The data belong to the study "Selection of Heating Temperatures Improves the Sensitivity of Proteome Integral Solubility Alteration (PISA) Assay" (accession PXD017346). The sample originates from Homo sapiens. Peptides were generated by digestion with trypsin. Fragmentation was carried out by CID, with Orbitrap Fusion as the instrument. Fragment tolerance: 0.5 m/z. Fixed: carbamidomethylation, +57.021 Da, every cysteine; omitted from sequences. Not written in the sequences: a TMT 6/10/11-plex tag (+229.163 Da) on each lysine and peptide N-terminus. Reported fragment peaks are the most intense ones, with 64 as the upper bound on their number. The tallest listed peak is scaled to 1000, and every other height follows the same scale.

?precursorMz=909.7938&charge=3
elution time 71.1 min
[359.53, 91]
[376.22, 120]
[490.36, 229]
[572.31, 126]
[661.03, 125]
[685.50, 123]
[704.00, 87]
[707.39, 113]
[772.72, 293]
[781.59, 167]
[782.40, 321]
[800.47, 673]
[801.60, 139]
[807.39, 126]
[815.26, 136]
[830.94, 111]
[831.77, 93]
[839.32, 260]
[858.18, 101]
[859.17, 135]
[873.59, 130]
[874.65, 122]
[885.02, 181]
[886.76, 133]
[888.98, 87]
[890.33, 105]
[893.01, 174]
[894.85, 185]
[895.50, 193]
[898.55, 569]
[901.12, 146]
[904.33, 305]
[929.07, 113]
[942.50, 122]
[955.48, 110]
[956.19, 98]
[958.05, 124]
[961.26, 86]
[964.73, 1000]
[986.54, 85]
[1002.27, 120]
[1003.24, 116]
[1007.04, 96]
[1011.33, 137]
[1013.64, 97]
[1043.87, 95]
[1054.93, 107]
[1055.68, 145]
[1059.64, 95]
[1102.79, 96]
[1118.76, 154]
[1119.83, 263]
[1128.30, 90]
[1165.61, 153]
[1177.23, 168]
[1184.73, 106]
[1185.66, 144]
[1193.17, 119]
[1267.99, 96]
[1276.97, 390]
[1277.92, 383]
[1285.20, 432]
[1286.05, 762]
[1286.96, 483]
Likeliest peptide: NNNIDAAIENIENMLTSENK and a sodium ion in place of a proton (+21.982 Da), position not fixed by the fragments [0.90]
Species: Homo sapiens; Neutral mass: 2726.360 Da
Annotation: y15++ = 964.73, b5+ = 800.47, y11++ = 772.72, b18++ = 1119.83, b13++ = 839.32, y2+ = 490.36, y8+ = 1165.61, b8+ = 1055.68, b5+ 13C = 801.60, y5+ = 807.39, b3+ = 572.31, b4+ = 685.50, b7+ = 942.50, y1+ = 376.22, y14++ = 929.07, b9+ = 1184.73, b15++ = 961.26